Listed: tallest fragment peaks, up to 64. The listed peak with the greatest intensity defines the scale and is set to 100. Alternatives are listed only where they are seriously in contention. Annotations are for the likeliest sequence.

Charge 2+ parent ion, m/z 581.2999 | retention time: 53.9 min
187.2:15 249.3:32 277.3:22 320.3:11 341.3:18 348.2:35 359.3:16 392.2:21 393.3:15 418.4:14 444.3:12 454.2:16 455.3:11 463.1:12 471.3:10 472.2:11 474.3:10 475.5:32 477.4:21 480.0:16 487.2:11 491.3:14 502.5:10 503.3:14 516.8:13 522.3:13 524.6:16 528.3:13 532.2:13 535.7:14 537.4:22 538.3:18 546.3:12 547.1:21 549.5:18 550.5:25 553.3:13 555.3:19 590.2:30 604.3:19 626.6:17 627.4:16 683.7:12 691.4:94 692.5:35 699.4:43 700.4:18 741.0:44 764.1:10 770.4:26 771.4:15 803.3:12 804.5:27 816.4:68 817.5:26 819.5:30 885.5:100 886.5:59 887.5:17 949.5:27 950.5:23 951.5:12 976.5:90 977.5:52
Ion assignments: [(359.3, "y3"), (487.2, "y4"), (699.4, "y6"), (770.4, "y7"), (885.5, "y8"), (277.3, "b2"), (392.2, "b3"), (463.1, "b4"), (803.3, "b7"), (249.3, "a2"), (341.3, "y3-H2O or y6-H2O++"), (700.4, "y6 isotope"), (771.4, "y7 isotope"), (886.5, "y8 isotope")]
Proposed peptides:
* LYDADPQALR, probability 99%
Modifications: none; Formula: C51H80N14O17; Bonds covered: 5 of 9; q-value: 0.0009; Residues the ladder does not order: L1-Y2, D5-P6, A8-R10

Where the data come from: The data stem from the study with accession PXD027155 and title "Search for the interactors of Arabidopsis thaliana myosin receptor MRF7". This one is from Arabidopsis thaliana. Experimental condition: strain: Col-0; material: whole seedlings; genotype: wild type; treatment: GFP-Trap pull-down; time: 2 weeks; medium: half-strength MS agar; extract: GFP-Trap co-immunoprecipitate, in-gel trypsin digest. The protein sample was treated with trypsin for digestion. Setup: LTQ Orbitrap Velos, CID. MS2 resolution: low (0.5 m/z tolerance).